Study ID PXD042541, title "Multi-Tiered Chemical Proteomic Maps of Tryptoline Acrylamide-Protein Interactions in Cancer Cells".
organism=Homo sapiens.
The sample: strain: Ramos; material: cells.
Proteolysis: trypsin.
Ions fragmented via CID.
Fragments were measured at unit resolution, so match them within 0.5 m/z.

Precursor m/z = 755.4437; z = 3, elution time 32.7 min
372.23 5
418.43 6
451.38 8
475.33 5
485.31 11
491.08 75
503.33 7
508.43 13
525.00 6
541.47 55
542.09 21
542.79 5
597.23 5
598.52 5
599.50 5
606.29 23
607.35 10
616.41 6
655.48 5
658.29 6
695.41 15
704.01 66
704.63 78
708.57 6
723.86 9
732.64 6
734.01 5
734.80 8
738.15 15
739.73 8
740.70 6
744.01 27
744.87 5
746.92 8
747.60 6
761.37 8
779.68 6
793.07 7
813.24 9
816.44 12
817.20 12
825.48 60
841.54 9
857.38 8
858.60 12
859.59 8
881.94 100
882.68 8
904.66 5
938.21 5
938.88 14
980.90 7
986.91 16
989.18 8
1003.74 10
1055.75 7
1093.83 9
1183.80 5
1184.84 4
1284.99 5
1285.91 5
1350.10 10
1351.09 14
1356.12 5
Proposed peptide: NSSTIIQNPVETPK[TMTpro]K[TMTpro]
Probability correct: 0.99
Elemental formula: C87[13C]14H172N22[15N]4O31; Calculated monoisotopic mass: 2263.3033 Da; Error: +2.6 ppm; Bonds covered: 9 of 14; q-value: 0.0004; Protein: Coilin (COIL, P38432); Residues: 445-459; Species: Homo sapiens; Observed mass: 2263.309 Da; Stretches of unproven order: N1-T4, V10-E11, P13-K14
Peak assignments: [(372.23, "b4-H2O+"), (451.38, "y1+"), (485.31, "b5-H2O+"), (491.08, "y3++"), (503.33, "b5+"), (541.47, "y4++"), (616.41, "b6+"), (655.48, "y6++"), (704.01, "y7++"), (761.37, "y8++"), (825.48, "y9++"), (858.60, "b8+"), (859.59, "b8+ iso1"), (881.94, "y10++"), (938.21, "y11++")]